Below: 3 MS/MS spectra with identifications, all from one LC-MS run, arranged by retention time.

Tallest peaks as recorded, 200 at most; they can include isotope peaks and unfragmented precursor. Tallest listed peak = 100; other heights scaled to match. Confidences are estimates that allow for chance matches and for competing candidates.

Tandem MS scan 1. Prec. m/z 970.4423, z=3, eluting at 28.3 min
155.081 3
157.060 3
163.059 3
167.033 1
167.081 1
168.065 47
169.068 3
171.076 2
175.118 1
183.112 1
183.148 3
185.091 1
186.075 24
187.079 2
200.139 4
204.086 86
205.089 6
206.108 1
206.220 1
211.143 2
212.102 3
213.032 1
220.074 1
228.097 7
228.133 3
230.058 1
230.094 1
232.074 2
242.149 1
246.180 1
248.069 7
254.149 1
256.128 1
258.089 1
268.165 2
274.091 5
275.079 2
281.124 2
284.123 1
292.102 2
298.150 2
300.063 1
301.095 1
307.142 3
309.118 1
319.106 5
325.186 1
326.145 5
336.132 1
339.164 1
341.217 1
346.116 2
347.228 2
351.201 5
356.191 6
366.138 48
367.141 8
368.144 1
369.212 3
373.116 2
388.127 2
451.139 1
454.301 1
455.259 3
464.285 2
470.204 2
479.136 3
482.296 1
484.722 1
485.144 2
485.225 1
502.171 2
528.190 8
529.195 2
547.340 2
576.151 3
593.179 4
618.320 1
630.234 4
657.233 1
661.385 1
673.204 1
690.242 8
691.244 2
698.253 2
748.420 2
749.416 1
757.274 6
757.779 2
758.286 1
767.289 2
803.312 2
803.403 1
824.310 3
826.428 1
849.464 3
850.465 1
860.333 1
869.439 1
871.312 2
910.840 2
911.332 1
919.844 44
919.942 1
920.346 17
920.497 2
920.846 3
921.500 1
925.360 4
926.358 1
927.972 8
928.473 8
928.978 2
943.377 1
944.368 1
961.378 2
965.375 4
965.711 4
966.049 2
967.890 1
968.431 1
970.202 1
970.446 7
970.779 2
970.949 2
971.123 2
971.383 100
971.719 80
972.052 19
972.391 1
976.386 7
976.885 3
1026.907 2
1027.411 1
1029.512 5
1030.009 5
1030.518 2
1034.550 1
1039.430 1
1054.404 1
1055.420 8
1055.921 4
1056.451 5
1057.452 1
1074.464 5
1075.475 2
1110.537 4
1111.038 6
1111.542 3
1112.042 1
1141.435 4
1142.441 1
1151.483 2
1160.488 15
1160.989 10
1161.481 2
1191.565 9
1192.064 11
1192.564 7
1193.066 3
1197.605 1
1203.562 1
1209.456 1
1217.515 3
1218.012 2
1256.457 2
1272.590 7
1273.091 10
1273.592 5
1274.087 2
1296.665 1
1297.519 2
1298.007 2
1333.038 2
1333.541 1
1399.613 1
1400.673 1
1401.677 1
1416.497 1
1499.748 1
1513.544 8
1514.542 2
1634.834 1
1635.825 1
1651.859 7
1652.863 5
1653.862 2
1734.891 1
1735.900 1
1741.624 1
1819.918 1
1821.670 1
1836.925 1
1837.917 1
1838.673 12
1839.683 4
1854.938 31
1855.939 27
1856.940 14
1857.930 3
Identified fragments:
ion	m/z
oxonium HexNAc	204.086
oxonium HexHexNAc	366.138
oxonium HexNAc-2H2O	168.065
Y1	1854.938
Y1 isotope	1855.939
oxonium HexNAc-H2O	186.075
Y1 2nd isotope	1856.940
Y4++ isotope	1192.064
Y5++ isotope	1273.091
Y4++	1191.565
oxonium Hex2HexNAc	528.190
Y1++ isotope	928.473
Y1++	927.972
oxonium HexHexNAc isotope	367.141
Y4++ 2nd isotope	1192.564
Y5++	1272.590
Y0	1651.859
oxonium HexNAc isotope	205.089
Y3++ isotope	1111.038
b3	356.191
Y0 isotope	1652.863
Y5++ 2nd isotope	1273.592
Y2++	1029.512
Y2++ isotope	1030.009
Y3++	1110.537
a2	200.139
y8	849.464
Y3++ 2nd isotope	1111.542
oxonium HexNAc-2H2O isotope	169.068
b2	228.133
Y1 3rd isotope	1857.930
b4	455.259
Y4++ 3rd isotope	1193.066
Y1++ 2nd isotope	928.978
y7	748.420
Y0 2nd isotope	1653.862
Y2++ 2nd isotope	1030.518
y9	920.497
oxonium Hex2HexNAc isotope	529.195
Y5++ 3rd isotope	1274.087
y3	347.228
oxonium HexNAc-H2O isotope	187.079
y5	547.340
y8 isotope	850.465
y11	1197.605
internal LQV	341.217
Y3++ 3rd isotope	1112.042
y9 isotope	921.500
internal LQ	242.149
oxonium HexHexNAc 2nd isotope	368.144
Proposed peptides: {"NLQVYNATSNSLTVK plus an N-glycan near 1257 Da; its composition is open": 0.90}

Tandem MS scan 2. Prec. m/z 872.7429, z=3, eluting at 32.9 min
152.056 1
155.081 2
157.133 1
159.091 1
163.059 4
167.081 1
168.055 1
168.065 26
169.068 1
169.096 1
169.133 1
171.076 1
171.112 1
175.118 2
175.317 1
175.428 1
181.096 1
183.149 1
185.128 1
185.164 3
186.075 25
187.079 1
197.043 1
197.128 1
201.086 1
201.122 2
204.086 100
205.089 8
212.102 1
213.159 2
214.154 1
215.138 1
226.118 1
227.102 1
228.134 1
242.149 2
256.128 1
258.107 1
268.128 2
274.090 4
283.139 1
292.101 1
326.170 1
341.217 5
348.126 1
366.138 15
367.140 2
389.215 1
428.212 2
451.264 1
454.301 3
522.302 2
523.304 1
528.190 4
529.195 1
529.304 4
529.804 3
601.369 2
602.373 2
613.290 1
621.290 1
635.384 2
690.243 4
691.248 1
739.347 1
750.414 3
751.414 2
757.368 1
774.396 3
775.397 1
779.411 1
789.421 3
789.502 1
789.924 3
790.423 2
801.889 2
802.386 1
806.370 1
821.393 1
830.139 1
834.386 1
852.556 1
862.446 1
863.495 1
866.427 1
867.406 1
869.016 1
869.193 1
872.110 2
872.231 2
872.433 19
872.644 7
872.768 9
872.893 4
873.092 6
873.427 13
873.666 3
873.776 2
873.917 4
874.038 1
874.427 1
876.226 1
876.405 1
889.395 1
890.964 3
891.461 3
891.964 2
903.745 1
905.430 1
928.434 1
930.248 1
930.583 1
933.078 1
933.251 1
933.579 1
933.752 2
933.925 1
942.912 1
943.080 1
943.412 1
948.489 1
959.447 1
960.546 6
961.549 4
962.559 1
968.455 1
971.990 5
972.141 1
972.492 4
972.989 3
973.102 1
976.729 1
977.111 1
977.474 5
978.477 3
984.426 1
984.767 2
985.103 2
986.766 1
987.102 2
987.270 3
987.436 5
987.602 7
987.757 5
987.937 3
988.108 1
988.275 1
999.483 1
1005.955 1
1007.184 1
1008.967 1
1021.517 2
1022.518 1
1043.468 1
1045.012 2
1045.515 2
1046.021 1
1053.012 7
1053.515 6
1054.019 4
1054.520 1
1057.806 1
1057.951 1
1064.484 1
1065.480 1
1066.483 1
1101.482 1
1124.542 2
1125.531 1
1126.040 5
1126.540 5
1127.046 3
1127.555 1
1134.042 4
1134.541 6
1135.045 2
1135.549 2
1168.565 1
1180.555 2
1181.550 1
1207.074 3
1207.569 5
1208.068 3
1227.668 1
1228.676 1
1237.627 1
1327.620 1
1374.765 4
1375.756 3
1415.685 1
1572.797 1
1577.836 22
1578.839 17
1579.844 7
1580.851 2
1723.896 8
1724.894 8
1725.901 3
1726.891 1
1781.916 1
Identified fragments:
ion	m/z
oxonium HexNAc	204.086
oxonium HexNAc-2H2O	168.065
oxonium HexNAc-H2O	186.075
Y1	1577.836
Y1 isotope	1578.839
oxonium HexHexNAc	366.138
Y1+Fuc	1723.896
oxonium HexNAc isotope	205.089
Y1+Fuc isotope	1724.894
Y4++	1053.012
Y1 2nd isotope	1579.844
Y4++ isotope	1053.515
Y5++ isotope	1134.541
b3	341.217
Y3++	971.990
oxonium Hex2HexNAc	528.190
Y4++ 2nd isotope	1054.019
Y0	1374.765
Y5++	1134.042
Y3++ isotope	972.492
Y1+Fuc 2nd isotope	1725.901
Y2++	890.964
y7	774.396
Y2++ isotope	891.461
Y3++ 2nd isotope	972.989
b4	454.301
Y1++ isotope	789.924
Y0 isotope	1375.756
Y1++	789.421
a2	185.164
b5	601.369
Y5++ 2nd isotope	1135.045
Y2++ 2nd isotope	891.964
oxonium HexHexNAc isotope	367.140
internal QL	242.149
Y5++ 3rd isotope	1135.549
b5 isotope	602.373
b2	213.159
Y1 3rd isotope	1580.851
internal SL	201.122
Y1++ 2nd isotope	790.423
Y1+Fuc++	862.446
internal PN	212.102
oxonium Hex2HexNAc isotope	529.195
internal QLF	389.215
oxonium HexNAc-2H2O isotope	169.068
y7 isotope	775.397
oxonium HexNAc-H2O isotope	187.079
internal VQ	228.134
Y4++ 3rd isotope	1054.520
internal QL-CO	214.154
Y1+Fuc 3rd isotope	1726.891
Proposed peptides: {"LVQLFPNDTSLK plus an N-glycan near 1241 Da; its composition is open": 0.90}

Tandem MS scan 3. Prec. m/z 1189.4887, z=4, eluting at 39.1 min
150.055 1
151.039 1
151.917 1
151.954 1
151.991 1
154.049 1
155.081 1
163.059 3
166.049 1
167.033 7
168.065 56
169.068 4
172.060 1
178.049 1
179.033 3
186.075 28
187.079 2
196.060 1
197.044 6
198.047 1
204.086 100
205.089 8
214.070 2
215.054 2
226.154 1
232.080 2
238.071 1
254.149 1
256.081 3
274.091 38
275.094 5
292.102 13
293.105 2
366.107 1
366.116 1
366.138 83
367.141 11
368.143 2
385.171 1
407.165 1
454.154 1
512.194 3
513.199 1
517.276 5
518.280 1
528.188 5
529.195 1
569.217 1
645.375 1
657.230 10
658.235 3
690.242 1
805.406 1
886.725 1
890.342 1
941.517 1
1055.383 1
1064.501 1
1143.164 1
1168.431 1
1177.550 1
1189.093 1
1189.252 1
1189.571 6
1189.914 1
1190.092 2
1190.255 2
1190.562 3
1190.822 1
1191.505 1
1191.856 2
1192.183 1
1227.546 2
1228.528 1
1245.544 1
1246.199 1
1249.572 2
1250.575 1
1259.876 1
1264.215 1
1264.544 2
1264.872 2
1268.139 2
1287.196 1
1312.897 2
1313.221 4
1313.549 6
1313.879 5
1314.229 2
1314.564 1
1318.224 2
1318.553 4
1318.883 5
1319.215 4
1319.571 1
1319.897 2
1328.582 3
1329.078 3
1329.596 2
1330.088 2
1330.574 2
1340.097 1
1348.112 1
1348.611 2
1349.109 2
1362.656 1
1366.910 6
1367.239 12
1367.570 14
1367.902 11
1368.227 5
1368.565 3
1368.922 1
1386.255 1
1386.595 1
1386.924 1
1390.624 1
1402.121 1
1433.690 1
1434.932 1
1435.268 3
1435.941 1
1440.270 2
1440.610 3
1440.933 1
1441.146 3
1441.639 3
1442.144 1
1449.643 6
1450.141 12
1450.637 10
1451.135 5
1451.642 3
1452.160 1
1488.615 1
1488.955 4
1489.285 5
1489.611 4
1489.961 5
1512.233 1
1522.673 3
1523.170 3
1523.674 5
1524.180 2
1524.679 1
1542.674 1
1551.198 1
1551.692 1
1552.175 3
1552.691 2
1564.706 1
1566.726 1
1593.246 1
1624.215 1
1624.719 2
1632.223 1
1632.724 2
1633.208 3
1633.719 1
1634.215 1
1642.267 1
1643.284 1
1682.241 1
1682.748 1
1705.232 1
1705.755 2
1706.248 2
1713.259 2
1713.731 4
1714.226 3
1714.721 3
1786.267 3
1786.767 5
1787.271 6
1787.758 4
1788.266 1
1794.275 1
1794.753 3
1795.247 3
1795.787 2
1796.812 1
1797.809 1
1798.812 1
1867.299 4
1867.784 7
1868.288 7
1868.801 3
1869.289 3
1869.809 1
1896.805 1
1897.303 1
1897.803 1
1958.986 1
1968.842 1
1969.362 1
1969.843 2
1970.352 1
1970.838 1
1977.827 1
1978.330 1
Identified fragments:
ion	m/z
oxonium HexNAc	204.086
oxonium HexHexNAc	366.138
oxonium HexNAc-2H2O	168.065
oxonium NeuAc-H2O	274.091
oxonium HexNAc-H2O	186.075
oxonium NeuAc	292.102
Y1++ isotope	1450.141
oxonium HexHexNAc isotope	367.141
oxonium HexHexNAcNeuAc	657.230
Y1++ 2nd isotope	1450.637
oxonium HexNAc isotope	205.089
Y1++	1449.643
oxonium NeuAc-H2O isotope	275.094
oxonium Hex2HexNAc	528.188
Y1++ 3rd isotope	1451.135
y4	517.276
Y1+Fuc++ 2nd isotope	1523.674
oxonium HexNAc-2H2O isotope	169.068
oxonium HexHexNAcNeuAc isotope	658.235
Y1+Fuc++ isotope	1523.170
oxonium HexHexNAcFuc	512.194
Y1+Fuc++	1522.673
oxonium HexHexNAc 2nd isotope	368.143
Y0++ isotope	1348.611
Y2+Fuc++ isotope	1624.719
b14	1632.724
Y1+Fuc++ 3rd isotope	1524.180
y9	1249.572
oxonium HexNAc-H2O isotope	187.079
Y0++ 2nd isotope	1349.109
oxonium NeuAc isotope	293.105
y11	1433.690
Y0++	1348.112
Y5++	1794.275
oxonium Hex2HexNAc isotope	529.195
Y2+Fuc++	1624.215
y10	1362.656
Y2++	1551.198
internal PG	155.081
y4 isotope	518.280
y5	645.375
Y2++ isotope	1551.692
y6	805.406
internal PGV	254.149
y9 isotope	1250.575
internal KP	226.154
b14 isotope	1633.719
oxonium HexHexNAcFuc isotope	513.199
Proposed peptides: {"ELPGVC(cam)N(HexNAc4Hex5Fuc1NeuAc1)ETMMALWEEC(cam)KPC(cam)LK": 0.90}
Intensity explained: 57%
Bond coverage: 7 of 21

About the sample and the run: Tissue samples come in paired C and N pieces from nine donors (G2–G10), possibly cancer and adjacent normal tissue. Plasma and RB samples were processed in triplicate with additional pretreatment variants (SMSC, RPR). Proteins were proteolysed with trypsin. Method used for fragmentation: HCD.